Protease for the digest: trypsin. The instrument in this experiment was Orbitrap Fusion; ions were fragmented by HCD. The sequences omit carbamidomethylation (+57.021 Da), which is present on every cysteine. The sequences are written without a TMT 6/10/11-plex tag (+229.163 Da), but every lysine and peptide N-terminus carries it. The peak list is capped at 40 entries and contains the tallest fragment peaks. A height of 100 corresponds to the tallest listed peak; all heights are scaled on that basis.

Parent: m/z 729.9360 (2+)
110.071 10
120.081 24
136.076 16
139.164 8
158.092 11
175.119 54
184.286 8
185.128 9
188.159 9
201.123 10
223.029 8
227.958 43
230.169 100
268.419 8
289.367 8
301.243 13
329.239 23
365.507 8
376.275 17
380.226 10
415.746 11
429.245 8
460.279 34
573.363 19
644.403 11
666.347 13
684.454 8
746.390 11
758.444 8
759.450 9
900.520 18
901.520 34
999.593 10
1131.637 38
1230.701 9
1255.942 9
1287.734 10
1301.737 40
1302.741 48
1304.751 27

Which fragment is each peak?
* 175.119 = y1 +R
* 999.593 = y10
* 329.239 = b1 +V
* 460.279 = b2 +M
* 573.363 = b3 +L
* 644.403 = b4 +A
* 758.444 = b5 +N
* 900.520 = b7 +AA
* 158.092 = y1-NH3
* 429.245 = y4-NH3
* 301.243 = a1
* 230.169 = cleaved tag

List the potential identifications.
  VMLANAAISALR (prob. 0.99)

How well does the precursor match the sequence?
Computed m/z 729.9368, giving -1.1 ppm error.

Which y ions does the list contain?
y1 and y10.

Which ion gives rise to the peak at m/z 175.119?
Ion: y1. m/z: 175.119. Corresponds to the last residue (R), charge 1+.